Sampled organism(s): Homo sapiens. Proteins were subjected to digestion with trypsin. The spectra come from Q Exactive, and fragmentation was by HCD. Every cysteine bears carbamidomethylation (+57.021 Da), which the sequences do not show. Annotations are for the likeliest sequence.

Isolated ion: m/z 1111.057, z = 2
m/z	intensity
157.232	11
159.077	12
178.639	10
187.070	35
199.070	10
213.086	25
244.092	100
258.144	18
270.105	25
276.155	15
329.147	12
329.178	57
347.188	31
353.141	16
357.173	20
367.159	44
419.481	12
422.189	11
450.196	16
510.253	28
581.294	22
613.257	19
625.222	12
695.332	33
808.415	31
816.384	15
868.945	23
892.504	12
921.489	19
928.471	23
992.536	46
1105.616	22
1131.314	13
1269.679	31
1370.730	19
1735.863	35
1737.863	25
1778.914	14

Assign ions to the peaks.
[(276.16, "y2+"), (347.19, "y3+"), (510.25, "y4+"), (581.29, "y5+"), (695.33, "y6+"), (808.42, "y7+"), (921.49, "y8+"), (992.54, "y9+"), (1105.62, "y10+"), (1735.86, "y16+"), (187.07, "b2+"), (244.09, "b3+"), (357.17, "b4+"), (258.14, "y2-H2O+"), (329.18, "y3-H2O+"), (159.08, "a2+"), (213.09, "PD internal"), (270.11, "GPD internal"), (367.16, "PGPD internal")]

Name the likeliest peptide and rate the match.
DAGIEPGPDTYLALLNAYAEK
ID confidence: 99%
Also possible: none